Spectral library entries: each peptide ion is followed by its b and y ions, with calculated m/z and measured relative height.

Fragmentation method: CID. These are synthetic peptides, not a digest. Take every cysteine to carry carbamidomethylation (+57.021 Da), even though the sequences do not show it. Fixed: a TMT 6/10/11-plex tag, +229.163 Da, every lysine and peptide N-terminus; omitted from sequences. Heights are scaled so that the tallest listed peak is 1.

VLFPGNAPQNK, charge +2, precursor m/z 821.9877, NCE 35
(329.239,0.200) b_1
(376.276,0.040) y_1
(442.323,0.430) b_2
(490.319,0.040) y_2
(527.796,0.080) y_8²⁺
(589.391,0.730) b_3
(601.330,0.050) y_9²⁺
(618.377,0.010) y_3
(657.872,0.010) y_10²⁺
(686.444,0.010) b_4
(715.430,0.400) y_4
(743.465,0.050) b_5
(786.467,0.100) y_5
(857.508,0.090) b_6
(900.510,0.050) y_6
(928.545,0.180) b_7
(957.531,0.060) y_7
(1054.584,1.000) y_8
(1153.657,0.020) b_9
(1201.653,0.230) y_9
(1267.700,0.030) b_10
(1314.737,0.180) y_10

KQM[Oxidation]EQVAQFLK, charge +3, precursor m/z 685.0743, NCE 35
(376.276,0.600) y_1
(489.360,0.700) y_2
(496.286,0.300) b_4²⁺
(560.315,0.800) b_5²⁺
(596.350,0.100) y_8²⁺
(609.849,0.500) b_6²⁺
(636.428,1.000) y_3
(645.368,0.700) b_7²⁺
(709.397,0.700) b_8²⁺
(764.487,0.600) y_4
(782.932,0.500) b_9²⁺
(835.524,1.000) y_5
(839.474,0.400) b_10²⁺
(934.592,0.200) y_6
(1062.651,0.100) y_7

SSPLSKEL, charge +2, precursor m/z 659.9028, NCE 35
(317.202,0.160) b_1
(404.234,0.230) b_2
(458.289,0.030) y_6²⁺
(501.287,0.020) b_3
(529.834,0.240) b_6²⁺
(594.355,1.000) b_7²⁺
(614.371,0.090) b_4
(618.402,0.080) y_3
(701.403,0.050) b_5
(705.434,0.140) y_4
(818.518,0.040) y_5
(915.571,0.550) y_6
(1002.603,0.220) y_7

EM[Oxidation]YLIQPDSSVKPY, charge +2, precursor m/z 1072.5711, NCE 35
(359.213,0.040) b_1
(506.248,0.030) b_2
(636.392,0.100) y_3
(669.312,0.080) b_3
(735.460,0.040) y_4
(782.396,0.200) b_4
(822.492,0.040) y_5
(893.468,0.010) y_13²⁺
(895.480,0.280) b_5
(909.524,0.440) y_6
(933.508,1.000) b_12²⁺
(982.034,0.030) b_13²⁺
(1023.538,0.410) b_6
(1024.551,0.180) y_7
(1120.591,0.030) b_7
(1121.604,0.710) y_8
(1235.618,0.200) b_8
(1249.663,0.220) y_9
(1322.650,0.010) b_9
(1362.747,0.150) y_10
(1409.682,0.020) b_10
(1475.831,0.060) y_11
(1508.750,0.050) b_11
(1638.894,0.030) y_12

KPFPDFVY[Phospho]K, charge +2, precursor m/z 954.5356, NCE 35
(376.276,0.040) y_1
(522.318,0.010) b_5²⁺
(539.265,0.030) y_6²⁺
(587.428,1.000) b_1
(619.305,0.130) y_2
(645.387,0.020) b_7²⁺
(684.481,0.020) b_2
(718.374,0.050) y_3
(766.901,0.020) b_8²⁺
(831.549,0.260) b_3
(865.442,0.870) y_4
(928.602,0.010) b_4
(980.469,0.030) y_5
(1043.629,0.740) b_5
(1077.522,0.350) y_6
(1190.697,0.050) b_6
(1224.590,0.140) y_7
(1289.766,0.090) b_7
(1321.643,0.900) y_8
(1532.796,0.030) b_8

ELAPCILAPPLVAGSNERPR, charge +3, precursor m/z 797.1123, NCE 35
(272.172,0.086) y_2
(359.213,0.224) b_1
(379.699,0.069) y_6²⁺
(408.210,0.034) y_7²⁺
(428.273,0.155) y_3
(443.728,0.069) y_8²⁺
(472.297,0.345) b_2
(493.262,0.034) y_9²⁺
(543.334,0.983) b_3
(549.804,0.034) y_10²⁺
(557.315,0.017) y_4
(598.331,0.121) y_11²⁺
(640.387,0.034) b_4
(646.857,1.000) y_12²⁺
(671.358,0.034) y_5
(682.376,0.293) y_13²⁺
(738.918,0.086) y_14²⁺
(758.390,0.052) y_6
(800.417,0.276) b_5
(815.412,0.121) y_7
(875.475,0.052) y_16²⁺
(886.449,0.207) y_8
(913.501,0.396) b_6
(924.001,0.759) y_17²⁺
(959.520,0.535) y_18²⁺
(985.517,0.103) y_9
(1016.062,0.483) y_19²⁺
(1026.586,0.310) b_7
(1059.583,0.103) b_18²⁺
(1097.623,0.983) b_8
(1098.601,0.466) y_10
(1108.109,0.138) b_19²⁺
(1195.654,0.155) y_11
(1292.707,0.414) y_12
(1363.744,0.052) y_13

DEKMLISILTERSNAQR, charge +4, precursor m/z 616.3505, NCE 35
(345.197,0.167) b_1
(366.199,0.278) y_6²⁺
(374.215,0.028) y_3
(416.252,0.167) b_3²⁺
(425.565,0.056) y_11³⁺
(474.240,0.111) b_2
(481.244,0.278) y_8²⁺
(488.258,0.056) y_4
(537.786,0.056) y_9²⁺
(538.315,0.556) b_5²⁺
(575.290,0.250) y_5
(594.328,0.028) y_10²⁺
(594.857,0.472) b_6²⁺
(630.037,0.222) b_12³⁺
(638.373,0.556) b_7²⁺
(659.048,0.056) b_13³⁺
(663.721,0.250) y_15³⁺
(694.915,0.417) b_8²⁺
(697.062,0.222) b_14³⁺
(706.735,0.583) y_16³⁺
(720.741,0.306) b_15³⁺
(731.391,0.028) y_6
(751.457,0.333) b_9²⁺
(763.428,1.000) b_16³⁺
(801.981,0.083) b_10²⁺
(816.448,0.111) y_14²⁺
(866.502,0.111) b_11²⁺
(944.553,0.194) b_12²⁺
(1059.599,0.028) y_16²⁺
(1074.565,0.083) y_9
(1075.622,0.139) b_5
(1080.609,0.028) b_15²⁺

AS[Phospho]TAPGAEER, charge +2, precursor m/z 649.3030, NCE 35
(301.207,0.140) b_1
(304.162,0.430) y_2
(415.704,0.020) y_8²⁺
(433.204,0.070) y_3
(468.206,0.120) b_2
(499.203,0.010) y_9²⁺
(504.241,0.050) y_4
(561.263,0.050) y_5
(569.253,0.090) b_3
(640.290,0.800) b_4
(658.315,1.000) y_6
(729.353,0.230) y_7
(794.365,0.040) b_6
(830.400,0.700) y_8
(865.402,0.070) b_7
(994.444,0.270) b_8
(997.399,0.050) y_9
(1123.487,0.110) b_9

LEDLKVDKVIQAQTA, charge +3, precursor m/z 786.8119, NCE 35
(343.254,0.091) b_1
(472.297,0.061) b_2
(529.337,0.076) b_5²⁺
(544.337,0.076) y_8²⁺
(578.871,0.076) b_6²⁺
(587.324,0.561) b_3
(636.384,1.000) b_7²⁺
(651.385,0.015) y_10²⁺
(700.408,0.030) b_4
(730.409,0.045) y_7
(815.013,0.151) b_8²⁺
(864.547,0.212) b_9²⁺
(886.556,0.606) y_12²⁺
(921.089,0.318) b_10²⁺
(944.069,0.061) y_13²⁺
(985.119,0.318) b_11²⁺
(1008.591,0.061) y_14²⁺
(1020.637,0.212) b_12²⁺
(1057.666,0.045) b_5
(1084.667,0.106) b_13²⁺
(1087.667,0.273) y_8
(1202.694,0.030) y_9
(1271.761,0.061) b_7